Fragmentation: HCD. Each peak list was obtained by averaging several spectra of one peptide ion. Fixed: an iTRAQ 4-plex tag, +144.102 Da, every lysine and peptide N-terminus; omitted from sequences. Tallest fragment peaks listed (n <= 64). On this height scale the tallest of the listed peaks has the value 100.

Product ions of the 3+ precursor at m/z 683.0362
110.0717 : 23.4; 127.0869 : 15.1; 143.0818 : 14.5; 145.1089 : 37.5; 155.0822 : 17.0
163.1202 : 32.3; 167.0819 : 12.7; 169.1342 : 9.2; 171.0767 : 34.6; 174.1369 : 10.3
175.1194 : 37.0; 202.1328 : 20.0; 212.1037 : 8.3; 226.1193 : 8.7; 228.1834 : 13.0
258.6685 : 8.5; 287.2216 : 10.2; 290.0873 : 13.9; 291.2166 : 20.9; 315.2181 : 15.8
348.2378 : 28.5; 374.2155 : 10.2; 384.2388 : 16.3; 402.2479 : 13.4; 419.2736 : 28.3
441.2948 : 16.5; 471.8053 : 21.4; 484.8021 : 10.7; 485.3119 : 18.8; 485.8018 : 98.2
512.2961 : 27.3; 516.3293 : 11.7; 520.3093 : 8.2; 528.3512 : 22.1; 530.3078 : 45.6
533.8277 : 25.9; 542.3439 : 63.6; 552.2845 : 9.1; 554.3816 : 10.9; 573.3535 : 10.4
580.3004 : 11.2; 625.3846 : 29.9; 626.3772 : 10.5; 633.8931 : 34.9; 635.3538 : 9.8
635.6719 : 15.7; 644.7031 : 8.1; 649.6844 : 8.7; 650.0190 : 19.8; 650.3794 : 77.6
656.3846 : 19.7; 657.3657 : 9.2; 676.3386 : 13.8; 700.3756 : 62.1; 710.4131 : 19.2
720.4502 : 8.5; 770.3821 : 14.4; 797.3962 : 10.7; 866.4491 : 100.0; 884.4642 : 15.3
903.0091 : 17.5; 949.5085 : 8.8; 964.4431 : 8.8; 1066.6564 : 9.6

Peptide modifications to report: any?
Yes, the following: phosphorylation on S10.

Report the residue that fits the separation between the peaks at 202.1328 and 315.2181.
The gap equals 113.0853 and corresponds to leucine or isoleucine (L/I), which has a residue mass of 113.0841.

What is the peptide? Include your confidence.
GLSQPAKLPS(ph)PAQTQR - 0.99

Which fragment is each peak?
- 145.1089: tag ion
- 174.1369: a_1
- 175.1194: y_1
- 202.1328: b_1
- 226.1193: internal QP
- 287.2216: a_2
- 315.2181: b_2
- 384.2388: b_3-H2O
- 402.2479: b_3
- 441.2948: internal PAK
- 485.8018: b_7²⁺
- 512.2961: b_4-H2O
- 530.3078: b_4
- 533.8277: b_8-NH3²⁺
- 542.3439: b_8²⁺
- 554.3816: internal PAKL
- 625.3846: b_10-H3PO4²⁺
- 626.3772: y_10-H3PO4²⁺
- 650.3794: parent-H3PO4³⁺
- 700.3756: y_6
- 710.4131: y_12-H3PO4²⁺
- 866.4491: y_8-H3PO4
- 1066.6564: b_8-NH3

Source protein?
MICAL-like protein 2 (Micall2, Q3TN34), residues 134 to 149.

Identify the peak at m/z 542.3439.
m/z 542.3439 represents b_8²⁺, namely the first 8 residues (GLSQPAKL), charge 2+.

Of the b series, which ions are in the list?
b1, b2, b3, b4, b7 and b8.

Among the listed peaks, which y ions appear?
y1 and y6.